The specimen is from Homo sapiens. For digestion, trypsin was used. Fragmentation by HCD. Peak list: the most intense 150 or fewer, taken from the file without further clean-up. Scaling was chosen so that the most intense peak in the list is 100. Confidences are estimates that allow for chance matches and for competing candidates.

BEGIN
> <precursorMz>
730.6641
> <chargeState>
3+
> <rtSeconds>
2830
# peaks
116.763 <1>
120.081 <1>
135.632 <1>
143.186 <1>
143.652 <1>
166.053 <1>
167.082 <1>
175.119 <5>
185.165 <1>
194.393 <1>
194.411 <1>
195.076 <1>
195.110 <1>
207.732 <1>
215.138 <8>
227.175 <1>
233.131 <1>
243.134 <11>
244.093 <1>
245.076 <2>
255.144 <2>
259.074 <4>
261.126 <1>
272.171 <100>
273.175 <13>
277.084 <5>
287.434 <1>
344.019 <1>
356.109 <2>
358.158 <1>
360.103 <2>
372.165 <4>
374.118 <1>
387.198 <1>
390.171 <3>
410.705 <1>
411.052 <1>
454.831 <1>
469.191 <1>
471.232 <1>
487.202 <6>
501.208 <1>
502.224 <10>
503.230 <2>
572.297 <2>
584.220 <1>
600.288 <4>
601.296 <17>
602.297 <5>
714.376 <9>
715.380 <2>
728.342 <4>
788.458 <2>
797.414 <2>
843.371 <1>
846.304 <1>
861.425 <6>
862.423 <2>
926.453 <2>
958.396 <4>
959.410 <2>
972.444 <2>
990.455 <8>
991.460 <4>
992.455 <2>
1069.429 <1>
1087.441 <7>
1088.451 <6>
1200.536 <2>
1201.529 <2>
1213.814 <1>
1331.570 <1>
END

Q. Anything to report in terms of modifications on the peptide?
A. Modified: yes (oxidation on M12).

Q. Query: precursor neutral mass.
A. By the relation M = (m/z − 1.00728) × 3, M is 2188.970 Da.

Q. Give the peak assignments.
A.
- y1+, 175.119
- y2+, 272.171
- y3+, 387.198
- y4+, 502.224
- y5+, 601.296
- y6+, 714.376
- y8+, 990.455
- b2+, 243.134
- b4+, 487.202
- b5+, 600.288
- b6+, 728.342
- b7+, 843.371
- b8+, 958.396
- b9+, 1087.441
- b10+, 1200.536
- y2-NH3+, 255.144
- y7-CH4SO+, 797.414
- y8-CH4SO+, 926.453
- y8-H2O+, 972.444
- b4-H2O+, 469.191
- b9-H2O+, 1069.429
- a2+, 215.138
- internal-M(+15.99)L-CO, 233.131
- internal-QD, 244.093
- internal-ED, 245.076
- internal-EM(+15.99)-H2O, 259.074
- internal-M(+15.99)L, 261.126
- internal-EM(+15.99), 277.084
- internal-EED-H2O, 356.109
- internal-EDL, 358.158
- internal-DDE, 360.103
- internal-EED, 374.118
- internal-IEM(+15.99), 390.171
- y2+ isotope, 273.175
- y4+ isotope, 503.230
- y5+ isotope, 602.297
- y6+ isotope, 715.380
- y8+ isotope, 991.460
- y8+ 2nd isotope, 992.455
- b9+ isotope, 1088.451

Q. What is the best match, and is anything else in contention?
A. LEEDLQDDEIEM(+15.99)LVDDPR (prob. 0.99)

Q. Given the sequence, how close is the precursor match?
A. +1.0 ppm, based on a calculated m/z of 730.6633.

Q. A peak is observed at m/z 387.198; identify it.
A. The ion at m/z 387.198 is y3+, corresponding to the last 3 residues (DPR), charge 1+.